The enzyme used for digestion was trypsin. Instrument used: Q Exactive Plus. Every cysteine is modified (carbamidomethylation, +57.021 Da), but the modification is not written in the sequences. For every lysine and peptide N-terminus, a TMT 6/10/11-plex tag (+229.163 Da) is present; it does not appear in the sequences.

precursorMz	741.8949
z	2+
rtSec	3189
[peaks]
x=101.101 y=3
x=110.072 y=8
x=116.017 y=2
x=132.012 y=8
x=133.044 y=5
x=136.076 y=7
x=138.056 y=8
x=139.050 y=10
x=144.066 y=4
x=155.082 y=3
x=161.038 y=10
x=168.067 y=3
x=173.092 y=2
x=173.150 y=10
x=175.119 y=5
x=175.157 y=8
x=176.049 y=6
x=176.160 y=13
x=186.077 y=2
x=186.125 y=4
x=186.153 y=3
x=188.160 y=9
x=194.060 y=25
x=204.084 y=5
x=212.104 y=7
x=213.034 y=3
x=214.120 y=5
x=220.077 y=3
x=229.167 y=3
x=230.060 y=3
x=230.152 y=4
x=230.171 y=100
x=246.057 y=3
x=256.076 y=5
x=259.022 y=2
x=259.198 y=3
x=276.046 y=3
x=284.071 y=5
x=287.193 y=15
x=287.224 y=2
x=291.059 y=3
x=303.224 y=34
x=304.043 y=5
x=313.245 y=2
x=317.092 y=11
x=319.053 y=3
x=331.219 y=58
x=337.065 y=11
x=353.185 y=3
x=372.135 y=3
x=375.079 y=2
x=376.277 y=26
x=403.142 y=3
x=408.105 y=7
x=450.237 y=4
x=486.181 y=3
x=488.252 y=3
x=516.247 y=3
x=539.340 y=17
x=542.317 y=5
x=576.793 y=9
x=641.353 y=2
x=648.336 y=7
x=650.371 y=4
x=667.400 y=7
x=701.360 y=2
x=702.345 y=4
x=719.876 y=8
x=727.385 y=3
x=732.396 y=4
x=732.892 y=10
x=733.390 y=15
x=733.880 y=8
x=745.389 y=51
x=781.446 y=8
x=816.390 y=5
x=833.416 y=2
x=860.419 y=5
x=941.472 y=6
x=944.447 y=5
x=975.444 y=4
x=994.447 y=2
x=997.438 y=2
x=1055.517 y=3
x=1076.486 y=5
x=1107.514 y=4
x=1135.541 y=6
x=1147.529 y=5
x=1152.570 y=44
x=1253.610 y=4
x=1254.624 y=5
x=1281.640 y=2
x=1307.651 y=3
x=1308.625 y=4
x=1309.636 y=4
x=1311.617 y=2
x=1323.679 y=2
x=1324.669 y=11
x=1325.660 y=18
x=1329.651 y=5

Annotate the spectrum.
230.171 = intact tag; 331.219 = b1; 1152.570 = y7; 303.224 = a1; 376.277 = y1; 539.340 = y2; 733.390 = prec-H2O²⁺ iso1; 732.892 = prec-H2O²⁺; 576.793 = y7²⁺; 781.446 = y4; 136.076 = imm Y; 667.400 = y3; 941.472 = y5; 1135.541 = y7-NH3; 816.390 = b5; 944.447 = b6; 542.317 = b3; 133.044 = imm C(cam); 1107.514 = b7; 702.345 = b4; 650.371 = y3-NH3; 372.135 = int. PNC; 403.142 = int. CNQ; 486.181 = int. PNCN; 1055.517 = y6

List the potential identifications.
TPNCNQYK (firm)

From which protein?
Serine protease inhibitor Kazal-type 1 (HOPX, A0A8C0PCH7), residues 43 to 50.

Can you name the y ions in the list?
y1, y2, y3, y4, y5, y6 and y7.

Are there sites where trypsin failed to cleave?
Missed cleavages: none.

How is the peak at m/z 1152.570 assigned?
It is y7 at m/z 1152.570: the last 7 residues (PNCNQYK), charge 1+.